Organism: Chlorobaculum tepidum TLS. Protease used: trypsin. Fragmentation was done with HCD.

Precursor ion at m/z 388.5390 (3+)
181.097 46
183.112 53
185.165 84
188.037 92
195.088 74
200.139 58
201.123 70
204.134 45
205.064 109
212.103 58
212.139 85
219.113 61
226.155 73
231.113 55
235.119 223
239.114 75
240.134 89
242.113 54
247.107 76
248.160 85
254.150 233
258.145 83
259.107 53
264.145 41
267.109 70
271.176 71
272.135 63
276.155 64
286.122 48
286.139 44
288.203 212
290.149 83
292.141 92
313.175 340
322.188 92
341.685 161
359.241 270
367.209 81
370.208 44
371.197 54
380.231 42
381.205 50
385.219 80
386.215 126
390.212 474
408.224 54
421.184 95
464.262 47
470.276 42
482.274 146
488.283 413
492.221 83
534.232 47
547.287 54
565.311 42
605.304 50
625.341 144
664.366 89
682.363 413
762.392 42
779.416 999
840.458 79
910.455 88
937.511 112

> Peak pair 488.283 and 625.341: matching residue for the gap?
With a residue mass of 137.059, histidine (H) matches the gap of 137.058.

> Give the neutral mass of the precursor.
From (m/z − 1.00728) × 3 we get 1162.595 Da.

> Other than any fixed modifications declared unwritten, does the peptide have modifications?
No.

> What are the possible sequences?
- PGVMPGHEALR	near certain

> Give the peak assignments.
195.088 = int. GH | 226.155 = a3 | 239.114 = int. HE-28 | 254.150 = b3 | 267.109 = int. HE | 271.176 = y2-17 | 286.122 = int. MPG | 288.203 = y2 | 292.141 = int. PGH | 313.175 = y5^2 | 341.685 = y6^2 | 359.241 = y3 | 381.205 = y7-18^2 | 390.212 = y7^2 | 421.184 = int. PGHE | 470.276 = y4-18 | 488.283 = y4 | 492.221 = int. PGHEA | 605.304 = int. PGHEAL | 625.341 = y5 | 682.363 = y6 | 762.392 = y7-17 | 779.416 = y7 | 910.455 = y8

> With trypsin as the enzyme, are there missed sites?
No, none.

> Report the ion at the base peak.
The m/z 779.416 peak is y7, meaning the last 7 residues (PGHEALR), charge 1+.